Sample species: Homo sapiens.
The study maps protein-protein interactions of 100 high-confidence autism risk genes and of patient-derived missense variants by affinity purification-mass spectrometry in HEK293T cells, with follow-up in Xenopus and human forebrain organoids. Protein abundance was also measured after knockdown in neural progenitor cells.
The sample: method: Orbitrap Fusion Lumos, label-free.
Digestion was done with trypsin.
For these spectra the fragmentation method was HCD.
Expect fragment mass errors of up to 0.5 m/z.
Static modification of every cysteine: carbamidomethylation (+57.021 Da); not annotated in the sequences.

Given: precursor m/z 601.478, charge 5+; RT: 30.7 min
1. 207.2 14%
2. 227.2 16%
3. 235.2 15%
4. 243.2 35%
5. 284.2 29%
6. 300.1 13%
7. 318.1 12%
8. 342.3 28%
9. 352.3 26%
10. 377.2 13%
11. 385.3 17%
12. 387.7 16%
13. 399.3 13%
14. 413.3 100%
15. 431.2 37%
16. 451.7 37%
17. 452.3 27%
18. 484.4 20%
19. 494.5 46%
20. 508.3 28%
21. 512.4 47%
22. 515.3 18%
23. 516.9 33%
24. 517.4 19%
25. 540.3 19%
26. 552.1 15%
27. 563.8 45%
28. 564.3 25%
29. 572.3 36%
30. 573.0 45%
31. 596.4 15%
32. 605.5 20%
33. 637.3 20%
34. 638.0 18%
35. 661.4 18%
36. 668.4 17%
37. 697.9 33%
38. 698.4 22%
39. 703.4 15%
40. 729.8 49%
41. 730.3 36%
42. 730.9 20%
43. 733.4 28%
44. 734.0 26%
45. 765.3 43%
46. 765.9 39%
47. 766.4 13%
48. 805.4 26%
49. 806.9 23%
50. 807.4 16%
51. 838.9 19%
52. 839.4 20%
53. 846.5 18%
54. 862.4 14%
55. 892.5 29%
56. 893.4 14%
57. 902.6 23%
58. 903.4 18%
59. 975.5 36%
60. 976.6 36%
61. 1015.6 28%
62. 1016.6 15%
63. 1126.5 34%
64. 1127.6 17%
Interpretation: LAPSFSFHAAGLQM(ox)AGQM(ox)PHSHQYSDR (prob. 98%)
Calculated mass: 3002.3552 Da
Intensity explained: 21%
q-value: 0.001
Source protein: Dual specificity tyrosine-phosphorylation-regulated kinase 1A (DYRK1A, Q13627)
Position in protein: 17-43
Protein's organism: Homo sapiens
Measured neutral mass: 3002.354 Da
Stretches of unproven order: L1-Q13, G16-Q17, P19-H20, S25-R27
Ions assigned:
m/z 377.2: y_3
m/z 515.3: b_10(2+) or y_8(2+)
m/z 540.3: y_4
m/z 563.8: y_9(2+)
m/z 637.3: y_10(2+)
m/z 668.4: y_5
m/z 729.8: y_12(2+)
m/z 765.3: y_13(2+)
m/z 805.4: y_6
m/z 838.9: y_14(2+)
m/z 892.5: y_7
m/z 893.4: y_7 M+1
m/z 1126.5: y_9